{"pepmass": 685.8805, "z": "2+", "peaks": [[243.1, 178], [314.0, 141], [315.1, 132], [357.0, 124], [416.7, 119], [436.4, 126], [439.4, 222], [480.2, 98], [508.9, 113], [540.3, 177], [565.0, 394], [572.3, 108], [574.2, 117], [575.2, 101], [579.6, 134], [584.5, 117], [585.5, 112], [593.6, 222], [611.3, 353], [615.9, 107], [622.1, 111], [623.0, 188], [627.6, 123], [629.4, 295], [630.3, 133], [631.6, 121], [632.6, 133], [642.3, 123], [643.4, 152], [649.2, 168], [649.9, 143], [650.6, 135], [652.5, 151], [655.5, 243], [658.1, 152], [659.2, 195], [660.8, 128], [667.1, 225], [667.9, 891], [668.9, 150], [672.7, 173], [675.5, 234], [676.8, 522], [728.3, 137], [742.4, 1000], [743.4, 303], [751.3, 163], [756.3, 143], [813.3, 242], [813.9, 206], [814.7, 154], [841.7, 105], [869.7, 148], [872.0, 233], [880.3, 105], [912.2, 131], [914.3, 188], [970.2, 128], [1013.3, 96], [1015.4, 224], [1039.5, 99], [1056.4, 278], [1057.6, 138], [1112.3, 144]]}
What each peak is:
y(6) 574.2
y(8) 742.4
y(9) 813.3
y(10) 914.3
y(11) 1015.4
y(12)²⁺ 565.0
b(2) 243.1
b(6) 629.4
b(11) 1056.4
b(5)-H2O 540.3
b(6)-H2O 611.3
b(9)-H2O 880.3
parent-H2O²⁺ 676.8
b(6)+i 630.3
y(8)+i 743.4
b(11)+i 1057.6
Interpretation: EILTTAPATGTPAK
Assignment confidence: high, 99%
Competing matches: none close
Mods: none | Chemical formula: C60H103N15O21 | Precursor error: +0.8 ppm | Intensity explained: 37% | Backbone bonds with an ion: 7 of 13 | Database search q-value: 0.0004 | Neutral mass: 1369.746 Da | Residues whose order the peaks leave open: E1-I2, P7-A8, T9-T11, P12-K14

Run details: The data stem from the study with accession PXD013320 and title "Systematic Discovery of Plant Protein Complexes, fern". The sample is from Ceratopteris richardii. The sample: run type: fraction series; material: frond extract; extract: native extract, size exclusion chromatography. Digestion enzyme: trypsin. Run on Orbitrap Fusion. Low-resolution MS/MS; allow 0.5 m/z on fragment masses.